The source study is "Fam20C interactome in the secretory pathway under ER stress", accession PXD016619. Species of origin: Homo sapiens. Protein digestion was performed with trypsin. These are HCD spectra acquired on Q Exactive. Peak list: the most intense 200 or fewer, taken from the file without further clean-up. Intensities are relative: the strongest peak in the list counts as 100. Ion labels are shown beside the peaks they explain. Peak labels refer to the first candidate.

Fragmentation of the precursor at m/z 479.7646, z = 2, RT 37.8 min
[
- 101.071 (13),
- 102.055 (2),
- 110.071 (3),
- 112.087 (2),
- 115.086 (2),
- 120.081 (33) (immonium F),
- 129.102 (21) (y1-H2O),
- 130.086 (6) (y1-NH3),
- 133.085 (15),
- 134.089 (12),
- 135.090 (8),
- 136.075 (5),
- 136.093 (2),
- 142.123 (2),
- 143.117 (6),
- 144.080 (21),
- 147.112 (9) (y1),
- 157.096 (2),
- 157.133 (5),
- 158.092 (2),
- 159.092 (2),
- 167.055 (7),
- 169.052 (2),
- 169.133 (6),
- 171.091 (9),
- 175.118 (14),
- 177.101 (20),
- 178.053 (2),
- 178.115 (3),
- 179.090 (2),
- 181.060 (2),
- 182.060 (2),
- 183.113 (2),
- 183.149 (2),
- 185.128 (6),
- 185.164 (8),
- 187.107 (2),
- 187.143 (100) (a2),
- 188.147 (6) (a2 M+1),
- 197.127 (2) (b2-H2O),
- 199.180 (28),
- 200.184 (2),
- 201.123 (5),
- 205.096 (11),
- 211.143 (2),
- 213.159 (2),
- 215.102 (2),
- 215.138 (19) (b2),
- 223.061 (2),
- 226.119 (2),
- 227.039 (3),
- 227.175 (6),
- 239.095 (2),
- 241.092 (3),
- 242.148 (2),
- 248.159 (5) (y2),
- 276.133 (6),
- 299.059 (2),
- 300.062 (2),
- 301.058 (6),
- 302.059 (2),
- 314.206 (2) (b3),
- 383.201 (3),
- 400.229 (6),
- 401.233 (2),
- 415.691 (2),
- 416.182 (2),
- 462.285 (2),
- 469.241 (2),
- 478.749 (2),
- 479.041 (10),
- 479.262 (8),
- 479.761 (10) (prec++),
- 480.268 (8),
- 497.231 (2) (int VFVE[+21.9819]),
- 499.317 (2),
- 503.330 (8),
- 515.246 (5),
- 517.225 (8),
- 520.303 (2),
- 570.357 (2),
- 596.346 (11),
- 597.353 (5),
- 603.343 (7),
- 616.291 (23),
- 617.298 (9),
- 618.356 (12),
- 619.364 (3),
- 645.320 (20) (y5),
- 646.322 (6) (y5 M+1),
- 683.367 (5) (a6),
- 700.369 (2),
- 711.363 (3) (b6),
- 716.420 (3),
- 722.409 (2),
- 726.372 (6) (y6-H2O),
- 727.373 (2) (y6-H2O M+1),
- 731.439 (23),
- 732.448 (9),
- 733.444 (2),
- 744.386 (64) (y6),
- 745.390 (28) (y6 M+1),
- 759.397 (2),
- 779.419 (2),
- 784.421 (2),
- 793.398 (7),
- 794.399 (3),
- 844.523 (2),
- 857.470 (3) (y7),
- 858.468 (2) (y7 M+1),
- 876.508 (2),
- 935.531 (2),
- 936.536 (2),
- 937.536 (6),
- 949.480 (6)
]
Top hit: TIVFVETK and a sodium ion in place of a proton (+21.982 Da), position not fixed by the fragments (highly likely)